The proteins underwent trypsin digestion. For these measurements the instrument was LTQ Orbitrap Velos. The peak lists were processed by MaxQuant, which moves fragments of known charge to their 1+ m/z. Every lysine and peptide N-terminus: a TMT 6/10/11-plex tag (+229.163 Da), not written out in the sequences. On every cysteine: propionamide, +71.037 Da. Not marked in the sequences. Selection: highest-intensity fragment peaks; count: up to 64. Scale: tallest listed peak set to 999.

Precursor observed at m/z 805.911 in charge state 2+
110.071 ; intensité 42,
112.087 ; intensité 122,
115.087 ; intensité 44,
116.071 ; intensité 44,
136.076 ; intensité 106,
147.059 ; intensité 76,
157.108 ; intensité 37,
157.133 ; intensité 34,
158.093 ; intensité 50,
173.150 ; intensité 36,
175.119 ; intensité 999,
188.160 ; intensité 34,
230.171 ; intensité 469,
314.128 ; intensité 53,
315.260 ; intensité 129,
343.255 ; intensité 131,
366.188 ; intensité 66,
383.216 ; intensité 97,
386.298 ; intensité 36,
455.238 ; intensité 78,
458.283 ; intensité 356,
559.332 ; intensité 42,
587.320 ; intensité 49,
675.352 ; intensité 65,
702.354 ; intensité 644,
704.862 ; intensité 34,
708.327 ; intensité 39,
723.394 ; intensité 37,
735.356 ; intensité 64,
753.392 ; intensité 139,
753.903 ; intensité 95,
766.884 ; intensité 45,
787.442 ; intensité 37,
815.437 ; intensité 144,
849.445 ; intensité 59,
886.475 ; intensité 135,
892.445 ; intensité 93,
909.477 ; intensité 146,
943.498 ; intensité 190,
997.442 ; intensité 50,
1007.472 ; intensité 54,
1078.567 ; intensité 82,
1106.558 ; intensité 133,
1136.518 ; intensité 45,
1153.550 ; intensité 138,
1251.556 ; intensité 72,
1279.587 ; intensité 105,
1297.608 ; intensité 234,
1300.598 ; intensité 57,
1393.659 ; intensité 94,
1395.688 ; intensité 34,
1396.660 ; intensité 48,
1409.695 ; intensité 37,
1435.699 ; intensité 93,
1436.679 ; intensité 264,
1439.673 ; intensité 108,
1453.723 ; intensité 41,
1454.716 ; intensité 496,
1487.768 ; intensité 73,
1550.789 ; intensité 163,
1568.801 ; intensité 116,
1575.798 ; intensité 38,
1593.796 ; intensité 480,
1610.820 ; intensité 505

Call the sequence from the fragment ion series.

Precursor at m/z 805.911 and 2+, hence neutral mass 1609.807 Da.

y series | from C-terminus | start H2O + H+ (19.018):
y1 175.119: +156.101 = R
y? 909.477: +734.358 = an unresolved gap
y? 1153.550: +244.073 = a gap consistent with D + E, or M(+15.99) + P
Delta mass, final y ion to intact peptide (MH+): 457.26 = a gap consistent with D + L/I, or E + V, or M + P, or N + N, after taking off the terminal +229.16

b series, read from the N-terminus, beginning at a proton (1.007):
b1 343.255: +342.248 = L/I with the terminal +229.16
b2 458.283: +115.028 = D
b3 587.320: +129.037 = E
b4 702.354: +115.034 = D
b5 815.437: +113.083 = L/I
b6 886.475: +71.038 = A
b7 943.498: +57.023 = G
b8 1106.558: +163.060 = Y
From the end of the b ladder to the whole peptide (MH+, less water): 486.25 = an unresolved gap

Across the two ladders, b 1106.558 to the complement of y 175.119: 330.14 = a gap consistent with C(+71.04) + R

Result: LDEDLAGY{330.14}R, incomplete where a mass is shown. L = Leu or Ile.

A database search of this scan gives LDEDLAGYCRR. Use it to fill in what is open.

330.14: C[Propionamide]R, 330.147 by calculation
Calculated mass 1609.809 Da; observed 1609.807 Da.

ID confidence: 99%
Peak labels: y1 (175.12), b4 (702.35), prec (1610.82), cleaved tag (230.17), b2 (458.28), b7 (943.50), y7 (909.48), b5 (815.44), y9 (1153.55), b6 (886.48), b8 (1106.56), b1 (343.26), a1 (315.26), immonium R-17 (112.09), immonium Y (136.08), y7-17 (892.45), a8 (1078.57), y7^2 (455.24), y10-17 (1251.56), y8-17 (1007.47), y1-17 (158.09), b3 (587.32), y9-17 (1136.52), a3 (559.33), y5-17 (708.33), a5 (787.44), y1-18 (157.11)